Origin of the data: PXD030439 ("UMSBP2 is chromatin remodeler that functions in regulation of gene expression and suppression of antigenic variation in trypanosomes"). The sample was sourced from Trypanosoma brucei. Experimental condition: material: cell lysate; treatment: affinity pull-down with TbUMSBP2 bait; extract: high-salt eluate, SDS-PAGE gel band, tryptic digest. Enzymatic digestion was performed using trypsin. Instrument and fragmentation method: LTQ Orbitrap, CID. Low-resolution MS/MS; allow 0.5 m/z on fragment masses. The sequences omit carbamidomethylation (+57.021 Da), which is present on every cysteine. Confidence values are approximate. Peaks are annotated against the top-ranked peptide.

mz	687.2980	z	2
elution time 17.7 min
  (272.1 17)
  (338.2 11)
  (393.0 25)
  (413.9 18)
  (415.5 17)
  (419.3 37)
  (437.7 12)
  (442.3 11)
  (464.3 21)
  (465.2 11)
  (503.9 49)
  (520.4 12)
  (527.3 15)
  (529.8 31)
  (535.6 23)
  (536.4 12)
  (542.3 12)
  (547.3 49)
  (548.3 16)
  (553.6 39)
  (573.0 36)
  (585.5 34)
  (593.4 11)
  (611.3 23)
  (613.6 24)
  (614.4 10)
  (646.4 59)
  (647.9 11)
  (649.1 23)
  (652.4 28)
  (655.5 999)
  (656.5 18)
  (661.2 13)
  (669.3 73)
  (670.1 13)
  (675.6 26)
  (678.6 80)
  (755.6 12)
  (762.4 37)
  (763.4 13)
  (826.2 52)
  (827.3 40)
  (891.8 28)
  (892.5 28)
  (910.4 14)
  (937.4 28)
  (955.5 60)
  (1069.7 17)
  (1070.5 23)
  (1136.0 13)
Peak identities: y3 = 464.3, y4 = 611.3, y6 = 826.2, y7 = 955.5, y9^2 = 585.5, b4 = 419.3, y7-H2O = 937.4, b8-H2O = 892.5, prec-H2O^2 = 678.6
Interpretation: FGVDESKM(+15.99)CER
How sure: confident
Mods: oxidation on M8
Formula: C55H88N16O21S2
Precursor error: +4.6 ppm
Bond coverage: 5 of 10
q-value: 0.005
From protein: Elongation factor 2 (Tb10.70.2650, Q38BE4)
Location: 231-241
Taxon: Trypanosoma brucei
Observed mass: 1372.581 Da
Order not shown by the fragments: F1-G2, V3-D4, S6-K7, C9-R11